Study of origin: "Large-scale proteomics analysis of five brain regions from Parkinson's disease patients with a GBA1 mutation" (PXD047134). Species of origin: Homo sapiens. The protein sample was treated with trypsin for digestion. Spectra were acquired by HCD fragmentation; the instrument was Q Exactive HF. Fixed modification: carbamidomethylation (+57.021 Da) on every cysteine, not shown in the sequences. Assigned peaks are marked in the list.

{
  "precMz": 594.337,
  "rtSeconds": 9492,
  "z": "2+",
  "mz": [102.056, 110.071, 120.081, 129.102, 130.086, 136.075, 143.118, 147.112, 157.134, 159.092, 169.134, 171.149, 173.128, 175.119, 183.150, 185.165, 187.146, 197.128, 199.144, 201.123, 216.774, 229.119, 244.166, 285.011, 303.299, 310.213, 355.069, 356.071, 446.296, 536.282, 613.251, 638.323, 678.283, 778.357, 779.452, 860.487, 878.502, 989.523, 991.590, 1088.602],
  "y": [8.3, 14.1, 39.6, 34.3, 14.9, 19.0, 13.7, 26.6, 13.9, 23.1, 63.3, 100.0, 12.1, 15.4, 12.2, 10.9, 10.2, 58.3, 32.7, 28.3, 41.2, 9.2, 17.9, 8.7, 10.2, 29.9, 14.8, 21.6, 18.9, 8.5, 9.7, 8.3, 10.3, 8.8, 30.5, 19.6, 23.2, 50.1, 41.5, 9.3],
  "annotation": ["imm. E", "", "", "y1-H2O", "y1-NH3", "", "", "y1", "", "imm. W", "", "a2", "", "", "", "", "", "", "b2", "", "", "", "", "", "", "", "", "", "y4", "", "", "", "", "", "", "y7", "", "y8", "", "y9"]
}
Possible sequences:
#1 VVEDWLSLVK - 99%
Cleavages seen: 5 of 9; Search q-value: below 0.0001; Taxon: Homo sapiens; Precursor neutral mass: 1186.659 Da